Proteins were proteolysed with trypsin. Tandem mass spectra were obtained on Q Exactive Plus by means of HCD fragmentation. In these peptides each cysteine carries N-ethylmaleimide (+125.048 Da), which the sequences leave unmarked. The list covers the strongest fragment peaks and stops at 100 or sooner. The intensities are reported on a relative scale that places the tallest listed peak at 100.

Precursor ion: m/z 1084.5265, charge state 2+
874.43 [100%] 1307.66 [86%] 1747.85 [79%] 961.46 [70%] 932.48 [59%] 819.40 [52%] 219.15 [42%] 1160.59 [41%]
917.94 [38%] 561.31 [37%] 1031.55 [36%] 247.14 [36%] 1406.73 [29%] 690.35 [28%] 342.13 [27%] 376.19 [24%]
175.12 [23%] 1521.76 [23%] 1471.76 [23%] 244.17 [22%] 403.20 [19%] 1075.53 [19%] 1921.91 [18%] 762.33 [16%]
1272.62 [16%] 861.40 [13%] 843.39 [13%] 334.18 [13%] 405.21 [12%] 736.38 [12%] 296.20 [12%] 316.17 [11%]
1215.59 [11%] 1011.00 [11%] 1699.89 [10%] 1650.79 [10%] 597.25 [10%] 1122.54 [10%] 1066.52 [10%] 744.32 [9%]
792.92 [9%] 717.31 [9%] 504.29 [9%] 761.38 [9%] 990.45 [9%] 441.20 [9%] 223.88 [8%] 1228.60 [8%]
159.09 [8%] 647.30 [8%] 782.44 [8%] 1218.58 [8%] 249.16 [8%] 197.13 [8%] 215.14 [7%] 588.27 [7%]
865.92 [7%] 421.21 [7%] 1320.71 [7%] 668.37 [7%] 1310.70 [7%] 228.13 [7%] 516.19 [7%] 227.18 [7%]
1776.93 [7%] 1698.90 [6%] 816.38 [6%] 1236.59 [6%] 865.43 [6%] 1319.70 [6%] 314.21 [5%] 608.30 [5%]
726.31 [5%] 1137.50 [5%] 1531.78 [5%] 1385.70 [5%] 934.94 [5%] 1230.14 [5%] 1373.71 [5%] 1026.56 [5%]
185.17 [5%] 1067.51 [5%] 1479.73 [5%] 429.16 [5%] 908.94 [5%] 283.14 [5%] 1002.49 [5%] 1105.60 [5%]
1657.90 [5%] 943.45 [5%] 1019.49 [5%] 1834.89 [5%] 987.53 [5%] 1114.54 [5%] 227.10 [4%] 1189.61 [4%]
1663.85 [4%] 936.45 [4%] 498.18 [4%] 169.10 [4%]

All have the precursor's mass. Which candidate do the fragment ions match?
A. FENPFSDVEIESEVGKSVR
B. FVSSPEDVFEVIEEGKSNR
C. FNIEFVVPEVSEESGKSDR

Option B, FVSSPEDVFEVIEEGKSNR. In terms of matched b and y ions, the counts are 2 for A, 29 for B and 3 for C.

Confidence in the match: very high, 99%
Peak identities: 874.43 [y15^2] | 1307.66 [y11] | 1747.85 [y15] | 961.46 [y17^2] | 932.48 [y8] | 819.40 [y7] | 219.15 [a2] | 1160.59 [y10] | 917.94 [y16^2] | 561.31 [y5] | 1031.55 [y9] | 247.14 [b2] | 1406.73 [y12] | 690.35 [y6] | 342.13 [internal-PED] | 376.19 [y3] | 175.12 [y1] | 1521.76 [y13] | 403.20 [b4-H2O] | 1075.53 [p-H2O^2] | 1921.91 [y17] | 762.33 [b7] | 861.40 [b8] | 843.39 [b8-H2O] | 334.18 [b3] | 316.17 [b3-H2O] | 1011.00 [y18^2] | 1650.79 [y14] | 744.32 [b7-H2O] | 717.31 [internal-PEDVFE] | 504.29 [y4] | 761.38 [y13^2] | 441.20 [internal-PEDV] | 647.30 [b6] | 1218.58 [b11-H2O] | 588.27 [internal-PEDVF] | 865.92 [y15-NH3^2] | 421.21 [b4] | 1236.59 [b11] | 865.43 [y15-H2O^2] | 1137.50 [b10] | 429.16 [internal-SPED] | 908.94 [y16-H2O^2] | 1002.49 [y18-NH3^2] | 1834.89 [y16] | 227.10 [internal-PE]